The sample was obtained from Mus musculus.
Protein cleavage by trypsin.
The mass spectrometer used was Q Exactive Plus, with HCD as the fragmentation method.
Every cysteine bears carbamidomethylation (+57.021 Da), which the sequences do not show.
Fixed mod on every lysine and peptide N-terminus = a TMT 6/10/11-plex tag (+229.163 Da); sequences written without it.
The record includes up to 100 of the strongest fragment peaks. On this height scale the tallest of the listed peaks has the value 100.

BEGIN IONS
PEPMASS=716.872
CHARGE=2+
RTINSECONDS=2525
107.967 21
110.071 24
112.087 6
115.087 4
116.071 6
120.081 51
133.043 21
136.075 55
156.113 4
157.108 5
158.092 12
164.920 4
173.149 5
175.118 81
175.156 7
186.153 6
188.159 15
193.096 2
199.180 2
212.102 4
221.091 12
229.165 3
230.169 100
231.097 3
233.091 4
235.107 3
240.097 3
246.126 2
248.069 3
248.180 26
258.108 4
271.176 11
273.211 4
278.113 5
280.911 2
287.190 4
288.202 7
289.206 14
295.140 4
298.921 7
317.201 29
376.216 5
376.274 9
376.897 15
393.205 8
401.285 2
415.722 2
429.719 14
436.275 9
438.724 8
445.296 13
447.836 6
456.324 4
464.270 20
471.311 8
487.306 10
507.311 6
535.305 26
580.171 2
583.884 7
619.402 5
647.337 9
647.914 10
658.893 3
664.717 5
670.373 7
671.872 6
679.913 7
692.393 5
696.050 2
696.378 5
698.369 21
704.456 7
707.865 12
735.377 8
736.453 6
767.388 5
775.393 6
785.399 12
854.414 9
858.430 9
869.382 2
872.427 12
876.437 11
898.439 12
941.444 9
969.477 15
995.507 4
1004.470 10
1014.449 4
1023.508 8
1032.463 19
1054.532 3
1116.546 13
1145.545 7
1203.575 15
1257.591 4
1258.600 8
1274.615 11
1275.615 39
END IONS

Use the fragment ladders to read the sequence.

Charge 2+ and m/z 716.872 put the neutral mass of the precursor at 1431.729 Da.

y series | from C-terminus | start H2O + H+ (19.018):
y1 175.118: +156.100 = R
y2 288.202: +113.084 = L/I
y3 401.285: +113.083 = L/I
y? 735.377: +334.092 = a stretch that the mass alone does not identify
y? 898.439: +163.062 = Y
y? 969.477: +71.038 = A
y? 1116.546: +147.069 = F
From: last y ion; to: whole peptide (MH+); difference: 316.19 = S with the terminal +229.16

The b series goes from the N-terminus, and its starting value is a proton (1.007):
b1 317.201: +316.194 = S with the terminal +229.16
b2 464.270: +147.069 = F
b3 535.305: +71.035 = A
b4 698.369: +163.064 = Y
b5 785.399: +87.030 = S
b6 872.427: +87.028 = S
b7 1032.463: +160.036 = C(+57.02)
b8 1145.545: +113.082 = L/I
From the end of the b ladder to the whole peptide (MH+, less water): 269.18 = maybe L/I + R; order not shown

Assigned peptide SFAYSSCLIR, theoretical mass 1431.738 Da. Note that the steps do not separate L from I.

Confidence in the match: 0.99
Peak assignments:
mz,ion
175.118,y1
288.202,y2
401.285,y3
735.377,y6
898.439,y7
969.477,y8
1116.546,y9
317.201,b1
464.270,b2
535.305,b3
698.369,b4
785.399,b5
872.427,b6
1032.463,b7
1145.545,b8
157.108,y1-H2O
158.092,y1-NH3
271.176,y2-NH3
767.388,b5-H2O
854.414,b6-H2O
1014.449,b7-H2O
289.206,a1
436.275,a2
507.311,a3
670.373,a4
1004.470,a7
707.865,parent-H2O 2+
235.107,internal AY
248.069,internal SC
112.087,immonium R-NH3
120.081,immonium F
133.043,immonium C(cam)
136.075,immonium Y
230.169,cleaved tag